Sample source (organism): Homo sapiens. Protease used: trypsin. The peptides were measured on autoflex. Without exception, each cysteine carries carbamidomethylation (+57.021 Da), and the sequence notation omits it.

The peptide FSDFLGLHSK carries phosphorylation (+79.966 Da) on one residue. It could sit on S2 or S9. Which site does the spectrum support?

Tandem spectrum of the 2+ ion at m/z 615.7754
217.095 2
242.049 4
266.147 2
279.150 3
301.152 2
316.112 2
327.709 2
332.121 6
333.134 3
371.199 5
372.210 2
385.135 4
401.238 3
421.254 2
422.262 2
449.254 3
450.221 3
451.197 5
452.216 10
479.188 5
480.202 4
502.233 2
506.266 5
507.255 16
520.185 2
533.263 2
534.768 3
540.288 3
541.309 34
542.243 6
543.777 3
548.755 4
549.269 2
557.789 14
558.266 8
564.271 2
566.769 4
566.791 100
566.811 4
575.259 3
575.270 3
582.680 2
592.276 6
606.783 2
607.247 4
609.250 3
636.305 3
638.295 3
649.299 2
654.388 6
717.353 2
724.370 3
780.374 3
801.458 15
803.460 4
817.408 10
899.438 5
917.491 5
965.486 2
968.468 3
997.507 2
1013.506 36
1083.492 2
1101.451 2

The site turns out to be S2: FS(ph)DFLGLHSK. y5 at 541.309, y6 at 654.388 and y7 at 801.458: consistent with S2, not with S9.

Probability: 99%
Peak annotations:
ion	m/z
precursor-H3PO4^2	566.791
y5	541.309
y7	801.458
y6	654.388
b5-H3PO4	592.276
y9^2	542.243
b3-H3PO4	332.121
b8-H3PO4	899.438
y3	371.199
b4-H3PO4	479.188
y7^2	401.238
b8-H3PO4^2	450.221
b6-H3PO4	649.299
b2-H3PO4	217.095
internal LGLH	421.254
y9	1083.492
precursor-H2O^2	606.783